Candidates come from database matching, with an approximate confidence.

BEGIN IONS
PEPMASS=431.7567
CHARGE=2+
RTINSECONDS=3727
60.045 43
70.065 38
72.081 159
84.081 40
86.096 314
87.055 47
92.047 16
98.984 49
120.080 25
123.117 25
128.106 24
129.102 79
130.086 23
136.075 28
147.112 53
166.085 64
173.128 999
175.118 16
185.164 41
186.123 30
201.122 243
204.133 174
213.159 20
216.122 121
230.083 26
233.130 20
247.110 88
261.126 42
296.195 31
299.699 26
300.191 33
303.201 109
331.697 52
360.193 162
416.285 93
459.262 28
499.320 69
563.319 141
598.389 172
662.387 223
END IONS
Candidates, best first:
#1 SLVM[Oxidation]LVGK, probability 99%
Formula: C38H71N9O11S
Explained intensity: 87%
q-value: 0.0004
Order not shown by the fragments: S1-L2
What each peak is: a2+ 173.128 | immonium L/I 86.096 | b2+ 201.122 | y6+ 662.387 | y2+ 204.133 | y6-CH4SO+ 598.389 | internal LVM[Oxidation] 360.193 | immonium V 72.081 | y5+ 563.319 | y3+ 303.201 | y4+ 416.285 | internal VM[Oxidation] 247.110 | y1-H2O+ 129.102 | y5-CH4SO+ 499.320 | y1+ 147.112 | y6++ 331.697 | a1+ 60.045 | internal M[Oxidation]L 261.126 | internal LV-CO 185.164 | immonium K-NH3 84.081 | b3+ 300.191 | y2-H2O+ 186.123 | internal VM[Oxidation]LV 459.262 | y6-CH4SO++ 299.699 | y1-NH3+ 130.086 | internal LV 213.159 | internal M[Oxidation]L-CO 233.130

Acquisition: Cleaved with trypsin. Acquired on Q Exactive with HCD.